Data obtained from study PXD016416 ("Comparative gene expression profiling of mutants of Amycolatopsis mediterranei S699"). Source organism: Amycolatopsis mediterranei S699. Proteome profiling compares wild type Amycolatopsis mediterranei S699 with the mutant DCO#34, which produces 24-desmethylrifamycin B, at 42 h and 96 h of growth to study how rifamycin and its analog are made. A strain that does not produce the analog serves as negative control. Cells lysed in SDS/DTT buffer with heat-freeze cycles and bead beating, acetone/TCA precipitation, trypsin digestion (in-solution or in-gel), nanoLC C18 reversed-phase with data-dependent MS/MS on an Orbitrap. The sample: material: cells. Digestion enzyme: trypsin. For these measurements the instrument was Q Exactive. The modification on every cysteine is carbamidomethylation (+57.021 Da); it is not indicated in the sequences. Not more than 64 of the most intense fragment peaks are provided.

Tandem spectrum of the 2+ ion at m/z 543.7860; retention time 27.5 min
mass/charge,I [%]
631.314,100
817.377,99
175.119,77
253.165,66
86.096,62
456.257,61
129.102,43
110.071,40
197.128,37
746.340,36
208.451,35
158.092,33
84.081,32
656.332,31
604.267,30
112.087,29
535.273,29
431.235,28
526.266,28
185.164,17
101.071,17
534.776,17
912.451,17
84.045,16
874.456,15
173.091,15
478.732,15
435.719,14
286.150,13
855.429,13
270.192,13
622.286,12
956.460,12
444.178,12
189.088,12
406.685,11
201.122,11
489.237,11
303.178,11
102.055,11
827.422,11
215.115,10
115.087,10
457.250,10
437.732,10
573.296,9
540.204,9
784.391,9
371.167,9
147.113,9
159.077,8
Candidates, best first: {"LRADAEQAGR": 0.99}
PTMs: none; Elemental formula: C43H75N17O16; Theoretical neutral mass: 1085.5578 Da; Mass error: -0.3 ppm; Intensity explained: 64%; Backbone bonds with an ion: 7 of 9; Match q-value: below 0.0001; Source protein: Monooxygenase (RAM_07135, A0A9R0NSQ1); Location: 222-231; Observed mass: 1085.557 Da
Ion assignments: {"175.119": "y1 +R", "303.178": "y3 +AG", "431.235": "y4 +Q", "631.314": "y6 +AE", "746.340": "y7 +D", "817.377": "y8 +A", "270.192": "b2 +LR", "456.257": "b4 +AD", "656.332": "b6 +AE", "784.391": "b7 +Q", "855.429": "b8 +A", "912.451": "b9 +G", "158.092": "y1-NH3", "215.115": "y2-NH3", "286.150": "y3-NH3", "956.460": "y9-NH3", "478.732": "y9-NH3^2+", "253.165": "b2-NH3", "534.776": "precursor-H2O^2+", "535.273": "precursor-NH3^2+", "84.045": "immonium E-H2O", "86.096": "immonium L/I", "101.071": "immonium Q", "102.055": "immonium E", "112.087": "immonium R-NH3"}